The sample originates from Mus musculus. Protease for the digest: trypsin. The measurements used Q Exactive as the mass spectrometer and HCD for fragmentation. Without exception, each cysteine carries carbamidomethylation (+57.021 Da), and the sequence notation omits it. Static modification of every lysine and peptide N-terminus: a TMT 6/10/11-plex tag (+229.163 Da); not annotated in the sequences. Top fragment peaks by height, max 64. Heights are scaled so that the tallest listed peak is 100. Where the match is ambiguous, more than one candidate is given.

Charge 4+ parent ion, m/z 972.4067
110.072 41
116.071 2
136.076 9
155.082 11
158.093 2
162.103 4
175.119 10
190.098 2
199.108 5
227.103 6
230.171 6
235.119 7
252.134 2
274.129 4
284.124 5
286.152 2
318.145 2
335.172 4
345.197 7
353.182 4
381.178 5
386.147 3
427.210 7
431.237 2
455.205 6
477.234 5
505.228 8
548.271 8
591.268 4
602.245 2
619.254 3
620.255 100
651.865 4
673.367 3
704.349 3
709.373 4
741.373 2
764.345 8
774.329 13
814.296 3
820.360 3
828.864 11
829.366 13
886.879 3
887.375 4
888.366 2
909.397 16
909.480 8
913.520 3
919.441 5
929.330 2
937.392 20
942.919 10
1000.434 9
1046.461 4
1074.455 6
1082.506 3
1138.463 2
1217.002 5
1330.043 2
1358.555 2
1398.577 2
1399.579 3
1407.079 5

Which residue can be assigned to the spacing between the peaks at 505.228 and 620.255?
It works out to 115.027, which fits aspartate (D) (residue mass 115.027).

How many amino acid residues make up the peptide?
The peptide has 32 residues.

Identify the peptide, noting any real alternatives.
1) DCDPGYHPGPEGTCDDIDECREYGSAICGAQR (0.99)

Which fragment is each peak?
- b3, 620.255
- Imm-H, 110.072
- b6, 937.392
- a6, 909.397
- y14 2+ 13C, 829.366
- b5, 774.329
- y14 2+, 828.864
- internal-PG, 155.082
- y16 2+, 942.919
- y1, 175.119
- Imm-Y, 136.076
- y17 2+, 1000.434
- b2, 505.228
- y13 2+, 764.345
- b1, 345.197
- internal-HP, 235.119
- b7, 1074.455
- whole tag, 230.171
- internal-PGYH, 455.205
- internal-PE, 227.103
- y21 2+, 1217.002
- internal-PGPE, 381.178
- internal-GPE, 284.124
- y9, 919.441
- internal-PE-CO, 199.108
- a2, 477.234
- y25 2+, 1407.079
- a7, 1046.461
- y5, 591.268
- y10, 1082.506
- y6, 704.349
- b3-H2O, 602.245
- internal-PGY, 318.145
- y4, 431.237
- y24 2+, 1358.555
- internal-PGP, 252.134
- y1-NH3, 158.093
- y2-NH3, 286.152
- y25-NH3 2+, 1398.577
- y23 2+, 1330.043

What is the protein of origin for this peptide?
Latent-transforming growth factor beta-binding protein 4 (Ltbp4, Q8K4G1), residues 1032 to 1063.

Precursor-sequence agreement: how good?
The calculated value is m/z 972.4054, and the resulting error is +1.3 ppm.